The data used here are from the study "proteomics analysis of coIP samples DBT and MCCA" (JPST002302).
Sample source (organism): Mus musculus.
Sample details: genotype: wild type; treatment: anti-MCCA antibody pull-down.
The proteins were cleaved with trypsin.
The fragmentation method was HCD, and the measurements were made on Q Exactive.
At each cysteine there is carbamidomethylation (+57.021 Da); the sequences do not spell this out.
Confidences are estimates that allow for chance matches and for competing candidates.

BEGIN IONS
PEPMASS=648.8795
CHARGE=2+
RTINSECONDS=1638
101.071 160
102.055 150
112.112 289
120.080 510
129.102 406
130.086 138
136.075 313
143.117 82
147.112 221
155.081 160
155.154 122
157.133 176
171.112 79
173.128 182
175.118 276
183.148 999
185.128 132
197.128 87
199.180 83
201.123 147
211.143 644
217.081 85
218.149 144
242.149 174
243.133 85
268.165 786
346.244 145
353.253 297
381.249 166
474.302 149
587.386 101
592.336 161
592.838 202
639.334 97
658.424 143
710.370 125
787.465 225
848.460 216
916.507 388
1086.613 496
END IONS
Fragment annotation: y1 +K = 147.112, y2 +A = 218.149, y3 +K = 346.244, y4 +Q = 474.302, y5 +L = 587.386, y6 +A = 658.424, y7 +E = 787.465, y8 +E = 916.507, y10 +GL = 1086.613, b2 +[Delta:H(2)C(2)]-LA = 211.143, b3 +G = 268.165, b4 +L = 381.249, b6 +EE = 639.334, b7 +A = 710.370, y1-H2O = 129.102, y1-NH3 = 130.086, y2-NH3 = 201.123, a1 = 112.112, a2 = 183.148, a4 = 353.253, internal GL-CO = 143.117, internal AL-CO = 157.133, internal GL = 171.112, internal AL = 185.128, internal LQ = 242.149, internal LE = 243.133, Q immonium = 101.071, E immonium = 102.055
Putative IDs:
- [Delta:H(2)C(2)]-LAGLEEALQKAK, 75%